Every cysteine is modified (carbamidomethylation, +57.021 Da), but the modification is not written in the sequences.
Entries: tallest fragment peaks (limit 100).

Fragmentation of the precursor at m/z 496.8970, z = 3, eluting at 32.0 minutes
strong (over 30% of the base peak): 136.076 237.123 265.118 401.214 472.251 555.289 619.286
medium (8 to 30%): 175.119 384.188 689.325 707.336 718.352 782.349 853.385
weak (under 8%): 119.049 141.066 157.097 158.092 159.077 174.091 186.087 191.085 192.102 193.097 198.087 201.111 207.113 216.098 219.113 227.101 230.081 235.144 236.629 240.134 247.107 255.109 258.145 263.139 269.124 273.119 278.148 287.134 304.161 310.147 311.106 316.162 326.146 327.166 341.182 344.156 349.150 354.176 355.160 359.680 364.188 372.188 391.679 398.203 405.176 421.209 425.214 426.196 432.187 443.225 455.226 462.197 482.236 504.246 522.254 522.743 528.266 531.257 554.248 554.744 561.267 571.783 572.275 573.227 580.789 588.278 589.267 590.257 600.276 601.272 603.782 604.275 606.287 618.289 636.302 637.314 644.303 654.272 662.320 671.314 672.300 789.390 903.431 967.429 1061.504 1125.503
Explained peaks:
237.12 a2
136.08 Imm-Y
472.25 y4
619.29 y5
401.21 y3
555.29 y5-CH4SO
265.12 b2
782.35 y6
718.35 y6-CH4SO
175.12 y1
707.34 b7
853.39 y7
689.33 b7-H2O
384.19 y3-NH3
344.16 internal GTNA
789.39 y7-CH4SO
201.11 y3²⁺
278.15 y5-CH4SO²⁺
618.29 b6-H2O
391.68 y6²⁺
636.30 b6
273.12 internal GTN
967.43 y8
903.43 y8-CH4SO
235.14 internal YV-CO
287.13 y2-NH3
255.11 internal GTN-H2O
364.19 b3
455.23 y4-NH3
158.09 y1-NH3
216.10 internal TN
304.16 y2
311.11 internal YM[Oxidation]
157.10 internal VG
247.11 b2-H2O
310.15 y5²⁺
601.27 y5-H2O
159.08 internal GT
604.28 y11-NH3²⁺
1125.50 y10
554.74 y10-NH3²⁺
504.25 b5-H2O
263.14 internal YV
1061.50 y10-CH4SO
372.19 internal VGTN
186.09 internal NA
141.07 internal GT-H2O
554.25 y10-H2O²⁺
227.10 internal PE
522.25 b5
359.68 y6-CH4SO²⁺
421.21 b4
240.13 internal VGT-H2O
258.15 internal VGT
349.15 internal NAY
603.78 y11-H2O²⁺
236.63 y4²⁺
198.09 internal TN-H2O
Best candidate: TYVGTNAYM[Oxidation]APER
Confidence: 0.99
Mods: oxidation on M9
Molecular formula: C64H97N17O22S
Calculated monoisotopic mass: 1487.6715 Da
Error: -1.5 ppm
Source protein: Dual specificity mitogen-activated protein kinase kinase 5 (MAP2K5, Q13163)
Residues whose order the peaks leave open: T1-Y2

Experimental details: Organism(s): Homo sapiens. The sample was digested using trypsin. Peptides were fragmented with HCD.